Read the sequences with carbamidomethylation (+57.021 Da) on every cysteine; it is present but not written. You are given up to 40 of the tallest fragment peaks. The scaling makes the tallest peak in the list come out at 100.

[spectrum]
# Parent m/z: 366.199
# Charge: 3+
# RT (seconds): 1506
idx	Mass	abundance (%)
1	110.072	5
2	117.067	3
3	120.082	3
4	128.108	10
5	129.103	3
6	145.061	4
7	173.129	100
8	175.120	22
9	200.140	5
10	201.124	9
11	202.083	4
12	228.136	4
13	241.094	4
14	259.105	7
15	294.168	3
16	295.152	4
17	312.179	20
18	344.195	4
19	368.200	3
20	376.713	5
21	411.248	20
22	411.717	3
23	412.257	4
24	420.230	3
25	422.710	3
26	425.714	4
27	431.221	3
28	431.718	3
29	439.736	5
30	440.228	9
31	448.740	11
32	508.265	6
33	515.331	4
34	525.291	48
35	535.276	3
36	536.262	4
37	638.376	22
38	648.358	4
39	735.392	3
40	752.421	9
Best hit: SIGSNLNVHR
Reliability: 99%
PTMs: none
Explained intensity: 87%
Bond coverage: 8 of 9
From protein: Zinc finger protein 317 (ZNF317, Q96PQ6)
Taxon: Homo sapiens
Measured neutral mass: 1095.575 Da
Order taken from the database: S1-I2
Assigned peaks: 110.072 Imm-H, 117.067 internal GS-CO, 145.061 internal GS, 173.129 a(2), 175.120 y(1), 200.140 internal NL-CO, 201.124 b(2), 202.083 internal SN, 228.136 internal NL, 241.094 internal GSN-H2O, 259.105 internal GSN, 294.168 y(2)-H2O, 295.152 y(2)-NH3, 312.179 y(2), 368.200 y(6)-NH3^2, 376.713 y(6)^2, 411.248 y(3), 411.717 y(7)-NH3^2, 420.230 y(7)^2, 439.736 y(8)-H2O^2, 440.228 y(8)-NH3^2, 448.740 y(8)^2, 508.265 y(4)-NH3, 525.291 y(4), 638.376 y(5), 735.392 y(6)-NH3, 752.421 y(6)

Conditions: The specimen is from Homo sapiens. Fragmentation technique: HCD.